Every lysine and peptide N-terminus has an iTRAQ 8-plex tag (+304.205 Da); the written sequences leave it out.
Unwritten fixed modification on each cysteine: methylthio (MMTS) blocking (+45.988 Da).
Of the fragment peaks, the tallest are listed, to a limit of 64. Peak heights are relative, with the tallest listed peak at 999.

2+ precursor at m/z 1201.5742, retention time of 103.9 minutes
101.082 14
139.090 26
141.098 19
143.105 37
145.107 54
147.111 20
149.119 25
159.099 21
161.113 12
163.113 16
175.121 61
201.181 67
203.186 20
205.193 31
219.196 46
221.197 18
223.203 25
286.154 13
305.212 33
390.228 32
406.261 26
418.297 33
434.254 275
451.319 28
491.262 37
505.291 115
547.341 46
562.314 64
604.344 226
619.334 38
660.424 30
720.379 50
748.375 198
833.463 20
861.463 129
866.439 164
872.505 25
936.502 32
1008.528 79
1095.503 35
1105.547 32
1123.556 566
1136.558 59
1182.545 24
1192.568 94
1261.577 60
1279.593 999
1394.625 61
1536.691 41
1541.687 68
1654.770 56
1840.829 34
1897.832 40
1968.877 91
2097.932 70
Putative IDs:
1) EAGGEIFDPSGGDFDITSQR | almost certain, 99%
Modifications: only the fixed ones | Mass error: -0.1 ppm | Bonds covered: 14 of 19 | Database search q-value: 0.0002 | From protein: Inositol-1-monophosphatase (Lalb_Chr20g0119321, A0A6A4NXR5) | Order not shown by the fragments: G11-D13, F14-D15, T17-Q19
Identified fragments: 175.121 y1; 286.154 y2-NH3; 305.212 tag ion; 406.261 a1; 434.254 b1; 491.262 y4; 505.291 b2; 562.314 b3; 604.344 y5; 619.334 b4; 720.379 a5; 748.375 b5; 833.463 a6; 861.463 b6; 866.439 y7; 1008.528 b7; 1095.503 y10; 1105.547 b8-H2O; 1123.556 b8; 1182.545 y11; 1192.568 precursor-H2O++; 1261.577 y12-H2O; 1279.593 y12; 1394.625 y13; 1536.691 b13; 1541.687 y14; 1654.770 y15; 1840.829 y17; 1897.832 y18; 1968.877 y19

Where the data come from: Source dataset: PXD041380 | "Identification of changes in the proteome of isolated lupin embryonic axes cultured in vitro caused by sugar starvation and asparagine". Species listed for the study: Lupinus albus and Lupinus mutabilis. Axes ground in liquid nitrogen, Tris buffer extraction, TCA/acetone precipitation, FASP digestion, iTRAQ 8plex labelling, pooled, high-pH reversed-phase fractionation (25 fractions), LC-MS/MS on Q Exactive. Sample details: material: embryonic axes; time: 96 h in vitro culture; medium: Heller medium. The protease used was trypsin. Mass spectrometer: Q Exactive.